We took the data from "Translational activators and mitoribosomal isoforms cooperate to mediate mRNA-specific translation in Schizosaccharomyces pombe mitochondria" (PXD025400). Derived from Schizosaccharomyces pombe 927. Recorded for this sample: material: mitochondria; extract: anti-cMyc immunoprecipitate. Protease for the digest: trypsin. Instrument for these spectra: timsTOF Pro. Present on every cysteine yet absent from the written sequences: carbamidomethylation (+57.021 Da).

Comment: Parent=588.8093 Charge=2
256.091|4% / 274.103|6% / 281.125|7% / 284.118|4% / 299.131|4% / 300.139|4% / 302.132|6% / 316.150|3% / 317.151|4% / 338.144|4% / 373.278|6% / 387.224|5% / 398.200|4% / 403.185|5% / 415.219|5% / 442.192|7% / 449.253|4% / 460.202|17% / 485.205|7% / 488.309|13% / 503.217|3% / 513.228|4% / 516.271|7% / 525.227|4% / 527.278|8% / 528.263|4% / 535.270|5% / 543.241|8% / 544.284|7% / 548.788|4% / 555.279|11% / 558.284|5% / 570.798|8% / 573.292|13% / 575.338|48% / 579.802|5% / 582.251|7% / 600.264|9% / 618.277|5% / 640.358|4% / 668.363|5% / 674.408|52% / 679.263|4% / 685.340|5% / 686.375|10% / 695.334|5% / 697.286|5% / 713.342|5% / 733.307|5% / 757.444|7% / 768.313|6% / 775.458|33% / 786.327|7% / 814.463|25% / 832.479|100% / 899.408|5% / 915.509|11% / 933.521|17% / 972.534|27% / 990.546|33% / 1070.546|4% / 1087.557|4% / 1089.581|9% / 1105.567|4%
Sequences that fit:
1. ADGTGTVSDIIK (0.99)
Mods: none
Error: +0.6 ppm
Explained intensity: 66%
Bonds covered: 9 of 11
Precursor neutral mass: 1175.604 Da
Stretches of unproven order: I10-K12
Fragment annotation: 256.09 is DGT-H2O internal; 274.10 is DGT internal; 302.13 is VSD internal; 316.15 is SDI internal; 373.28 is y3; 403.19 is TVSD internal; 415.22 is VSDI internal; 485.21 is b6-H2O; 488.31 is y4; 503.22 is b6; 544.28 is y11-H2O++; 575.34 is y5; 579.80 is prec-H2O++; 674.41 is y6; 757.44 is y7-H2O; 775.46 is y7; 786.33 is b9-H2O; 814.46 is y8-H2O; 832.48 is y8; 899.41 is b10-H2O; 915.51 is y9-H2O; 933.52 is y9; 972.53 is y10-H2O; 990.55 is y10; 1087.56 is y11-H2O; 1105.57 is y11